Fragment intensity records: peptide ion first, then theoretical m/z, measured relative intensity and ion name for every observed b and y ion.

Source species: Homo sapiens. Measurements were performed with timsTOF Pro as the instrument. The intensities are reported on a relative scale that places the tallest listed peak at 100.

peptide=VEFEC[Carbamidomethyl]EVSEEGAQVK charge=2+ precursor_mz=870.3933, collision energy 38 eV
502.298 | 100 [y5]; 505.229 | 49 [b4]; 665.260 | 91 [b5]; 760.384 | 49 [y7]; 794.303 | 65 [b6]; 847.416 | 96 [y8]; 893.371 | 79 [b7]; 946.484 | 57 [y9];
980.403 | 39 [b8]; 1075.527 | 71 [y10]; 1235.557 | 44 [y11]; 1364.600 | 53 [y12]; 1511.668 | 80 [y13]

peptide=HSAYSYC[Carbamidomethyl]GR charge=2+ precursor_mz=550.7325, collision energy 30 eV
392.171 | 69 [y3]; 459.199 | 89 [b4]; 546.231 | 96 [b5]; 555.234 | 21 [y4]; 642.266 | 62 [y5]; 805.330 | 100 [y6]; 876.367 | 66 [y7]; 963.399 | 91 [y8]

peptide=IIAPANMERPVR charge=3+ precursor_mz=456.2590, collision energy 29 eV
371.240 | 59 [y3]; 527.341 | 38 [y4]; 535.282 | 58 [y9++]; 570.801 | 46 [y10++]; 627.343 | 100 [y11++]; 787.424 | 46 [y6]; 901.467 | 4 [y7]

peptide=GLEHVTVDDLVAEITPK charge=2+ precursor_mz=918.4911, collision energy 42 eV
345.213 | 61 [y3]; 437.214 | 51 [b4]; 458.297 | 42 [y4]; 536.283 | 37 [b5]; 637.330 | 70 [b6]; 658.377 | 100 [y6]; 736.399 | 20 [b7]; 870.529 | 43 [y8];
1100.583 | 29 [y10]; 1378.685 | 24 [b13]

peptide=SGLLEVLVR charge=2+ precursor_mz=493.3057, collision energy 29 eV
258.145 | 39 [b3]; 387.271 | 18 [y3]; 486.340 | 45 [y4]; 615.382 | 38 [y5]; 728.466 | 100 [y6]; 841.551 | 34 [y7]; 898.572 | 16 [y8]

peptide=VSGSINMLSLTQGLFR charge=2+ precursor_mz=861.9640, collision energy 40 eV
444.245 | 100 [b5]; 492.293 | 54 [y4]; 558.288 | 39 [b6]; 620.352 | 59 [y5]; 689.329 | 71 [b7]; 721.399 | 60 [y6]; 802.413 | 65 [b8]; 834.483 | 47 [y7];
921.515 | 73 [y8]; 1034.599 | 86 [y9]; 1165.640 | 83 [y10]; 1279.683 | 45 [y11]; 1392.767 | 24 [y12]

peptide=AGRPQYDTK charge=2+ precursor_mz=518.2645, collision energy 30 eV
248.160 | 70 [y2]; 285.167 | 59 [b3]; 363.187 | 57 [y3]; 510.278 | 58 [b5]; 526.251 | 34 [y4]; 673.342 | 26 [b6]; 788.369 | 100 [b7]; 889.416 | 47 [b8]

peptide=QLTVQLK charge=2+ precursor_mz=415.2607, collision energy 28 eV
260.197 | 100 [y2]; 388.255 | 46 [y3]; 442.266 | 29 [b4]; 487.324 | 87 [y4]; 570.325 | 74 [b5]; 588.372 | 89 [y5]; 701.456 | 43 [y6]